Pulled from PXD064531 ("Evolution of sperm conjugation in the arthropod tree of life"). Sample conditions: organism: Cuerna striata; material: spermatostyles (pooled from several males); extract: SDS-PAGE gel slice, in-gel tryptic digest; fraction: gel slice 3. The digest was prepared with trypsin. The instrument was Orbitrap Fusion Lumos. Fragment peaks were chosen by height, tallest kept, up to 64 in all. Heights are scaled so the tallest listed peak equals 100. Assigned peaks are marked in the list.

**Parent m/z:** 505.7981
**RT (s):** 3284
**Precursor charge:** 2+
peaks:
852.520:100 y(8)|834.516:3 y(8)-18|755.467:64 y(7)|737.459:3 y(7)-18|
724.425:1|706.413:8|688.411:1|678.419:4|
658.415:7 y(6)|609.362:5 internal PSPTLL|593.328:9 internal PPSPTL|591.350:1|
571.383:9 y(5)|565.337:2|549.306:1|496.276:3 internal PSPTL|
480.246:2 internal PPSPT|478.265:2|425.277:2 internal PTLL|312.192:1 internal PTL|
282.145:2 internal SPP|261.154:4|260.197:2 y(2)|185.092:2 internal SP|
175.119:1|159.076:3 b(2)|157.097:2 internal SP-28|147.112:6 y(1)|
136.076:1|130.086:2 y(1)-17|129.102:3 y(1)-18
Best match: ASPPSPTLLK
Match probability: 99%
PTMs: none; Molecular formula: C46H79N11O14; Monoisotopic mass: 1009.5808 Da; Precursor mass error: +0.8 ppm; Matched intensity: 90%; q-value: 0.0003; Neutral mass: 1009.582 Da